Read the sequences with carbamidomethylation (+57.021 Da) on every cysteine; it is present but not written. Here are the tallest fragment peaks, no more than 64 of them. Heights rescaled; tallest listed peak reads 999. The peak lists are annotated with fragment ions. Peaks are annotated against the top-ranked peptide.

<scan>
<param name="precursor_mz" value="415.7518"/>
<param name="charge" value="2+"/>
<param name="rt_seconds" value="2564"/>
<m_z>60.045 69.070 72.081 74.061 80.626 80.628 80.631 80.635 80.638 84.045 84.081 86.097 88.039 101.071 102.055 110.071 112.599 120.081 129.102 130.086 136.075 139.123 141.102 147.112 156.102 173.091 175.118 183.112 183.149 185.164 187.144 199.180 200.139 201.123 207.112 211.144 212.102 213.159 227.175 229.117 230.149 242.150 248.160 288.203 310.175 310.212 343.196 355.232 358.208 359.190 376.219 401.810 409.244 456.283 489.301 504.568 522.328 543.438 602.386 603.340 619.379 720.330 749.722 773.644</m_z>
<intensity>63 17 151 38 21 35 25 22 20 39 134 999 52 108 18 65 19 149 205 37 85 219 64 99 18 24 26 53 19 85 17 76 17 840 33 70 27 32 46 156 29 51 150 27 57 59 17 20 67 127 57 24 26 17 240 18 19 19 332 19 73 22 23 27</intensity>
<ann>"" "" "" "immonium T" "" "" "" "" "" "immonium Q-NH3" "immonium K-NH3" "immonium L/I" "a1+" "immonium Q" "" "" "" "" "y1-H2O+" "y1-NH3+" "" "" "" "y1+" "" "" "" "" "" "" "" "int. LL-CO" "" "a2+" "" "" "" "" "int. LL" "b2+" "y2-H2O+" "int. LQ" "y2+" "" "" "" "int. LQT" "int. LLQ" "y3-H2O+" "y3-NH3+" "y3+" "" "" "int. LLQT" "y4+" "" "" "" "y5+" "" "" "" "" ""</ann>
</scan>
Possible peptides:
1. DLLLQTK: 0.99
Calculated mass: 829.4909 Da | Mass error: -2.3 ppm | Intensity explained: 69% | Backbone bonds with an ion: 5 of 6 | Order not fixed by the main ion series: D1-L2

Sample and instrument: Species sampled: Schistosoma mansoni. Conditions of this sample: material: esophageal fragment of adult worm; time: adult, 45 days after mouse infection. Proteins were cut into peptides with trypsin. Which instrument? Q Exactive HF.